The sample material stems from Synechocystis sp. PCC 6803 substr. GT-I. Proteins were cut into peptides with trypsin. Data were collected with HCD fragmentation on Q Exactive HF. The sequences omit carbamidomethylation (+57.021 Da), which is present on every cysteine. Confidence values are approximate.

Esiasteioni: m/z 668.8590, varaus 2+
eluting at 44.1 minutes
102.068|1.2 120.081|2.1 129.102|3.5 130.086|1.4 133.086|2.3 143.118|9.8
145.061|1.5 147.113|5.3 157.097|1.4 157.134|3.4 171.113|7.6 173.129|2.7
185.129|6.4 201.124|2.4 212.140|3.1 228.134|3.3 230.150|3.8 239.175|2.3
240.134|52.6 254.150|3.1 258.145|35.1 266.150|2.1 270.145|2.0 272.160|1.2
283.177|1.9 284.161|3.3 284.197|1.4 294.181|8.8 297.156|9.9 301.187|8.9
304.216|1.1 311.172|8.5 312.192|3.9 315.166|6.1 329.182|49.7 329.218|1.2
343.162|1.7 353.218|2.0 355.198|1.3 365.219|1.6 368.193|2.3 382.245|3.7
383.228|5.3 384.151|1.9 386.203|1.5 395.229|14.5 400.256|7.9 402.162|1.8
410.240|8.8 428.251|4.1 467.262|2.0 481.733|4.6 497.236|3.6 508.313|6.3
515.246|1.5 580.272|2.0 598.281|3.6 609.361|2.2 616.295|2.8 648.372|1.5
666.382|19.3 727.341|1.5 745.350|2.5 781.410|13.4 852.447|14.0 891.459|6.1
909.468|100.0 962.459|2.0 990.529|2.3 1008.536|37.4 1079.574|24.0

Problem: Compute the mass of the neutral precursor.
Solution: (m/z − 1.00728) × 2 = 1335.703 Da.

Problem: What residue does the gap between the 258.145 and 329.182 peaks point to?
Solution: Gap of 71.037 observed, consistent with residue mass 71.037 for alanine (A).

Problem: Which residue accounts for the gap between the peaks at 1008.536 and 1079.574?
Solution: The separation is 71.038, consistent with alanine (A) at residue mass 71.037.

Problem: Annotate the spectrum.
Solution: 147.113 [y1] | 294.181 [y2] | 395.229 [y3] | 508.313 [y4] | 609.361 [y5] | 666.382 [y6] | 781.410 [y7] | 852.447 [y8] | 909.468 [y9] | 1008.536 [y10] | 1079.574 [y11] | 145.061 [b2] | 258.145 [b3] | 329.182 [b4] | 428.251 [b5] | 129.102 [y1-H2O] | 130.086 [y1-NH3] | 648.372 [y6-H2O] | 891.459 [y9-H2O] | 990.529 [y10-H2O] | 240.134 [b3-H2O] | 311.172 [b4-H2O] | 410.240 [b5-H2O] | 467.262 [b6-H2O] | 230.150 [a3] | 301.187 [a4] | 400.256 [a5] | 143.118 [internal AV-CO] | 157.097 [internal VG] | 157.134 [internal IA-CO] | 171.113 [internal AV] | 173.129 [internal SI-CO] | 185.129 [internal IA] | 201.124 [internal SI] | 228.134 [internal AVG] | 254.150 [internal SIA-H2O] | 272.160 [internal SIA] | 284.197 [internal IAV] | 343.162 [internal VGAD] | 120.081 [Imm-F]

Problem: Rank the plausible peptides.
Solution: {"GSIAVGADGTLTFK": "99%"}

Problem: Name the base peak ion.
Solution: The ion observed at m/z 909.468 is y9. It represents the last 9 residues (GADGTLTFK), charge 1+.

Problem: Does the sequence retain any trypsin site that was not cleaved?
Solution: No missed sites.

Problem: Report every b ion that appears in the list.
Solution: b2, b3, b4 and b5.

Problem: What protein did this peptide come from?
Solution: Photosystem II extrinsic protein O (psbO, P10549), residues 112 to 125.